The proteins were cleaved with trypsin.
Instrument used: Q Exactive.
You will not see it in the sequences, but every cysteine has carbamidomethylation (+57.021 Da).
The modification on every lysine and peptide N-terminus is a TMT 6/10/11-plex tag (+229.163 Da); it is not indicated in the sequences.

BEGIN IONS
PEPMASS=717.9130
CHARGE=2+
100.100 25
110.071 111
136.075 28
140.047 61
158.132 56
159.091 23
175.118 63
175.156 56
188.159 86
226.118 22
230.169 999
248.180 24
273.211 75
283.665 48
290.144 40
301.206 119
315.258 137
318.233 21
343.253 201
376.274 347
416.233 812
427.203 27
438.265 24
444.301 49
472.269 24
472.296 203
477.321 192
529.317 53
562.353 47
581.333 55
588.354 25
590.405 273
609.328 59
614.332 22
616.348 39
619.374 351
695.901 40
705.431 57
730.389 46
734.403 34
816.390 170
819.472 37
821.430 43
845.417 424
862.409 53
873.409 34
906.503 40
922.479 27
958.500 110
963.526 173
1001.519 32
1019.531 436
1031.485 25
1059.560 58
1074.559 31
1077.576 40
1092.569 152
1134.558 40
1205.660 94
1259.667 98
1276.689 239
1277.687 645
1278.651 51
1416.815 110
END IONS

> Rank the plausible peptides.
  LEGSNDITK 0.99

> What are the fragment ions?
376.27 -> y1 | 477.32 -> y2 | 590.41 -> y3 | 705.43 -> y4 | 819.47 -> y5 | 906.50 -> y6 | 963.53 -> y7 | 1092.57 -> y8 | 343.25 -> b1 | 472.30 -> b2 | 529.32 -> b3 | 616.35 -> b4 | 730.39 -> b5 | 845.42 -> b6 | 958.50 -> b7 | 1074.56 -> y8-18 | 315.26 -> a1 | 444.30 -> a2 | 588.35 -> a4 | 230.17 -> cleaved tag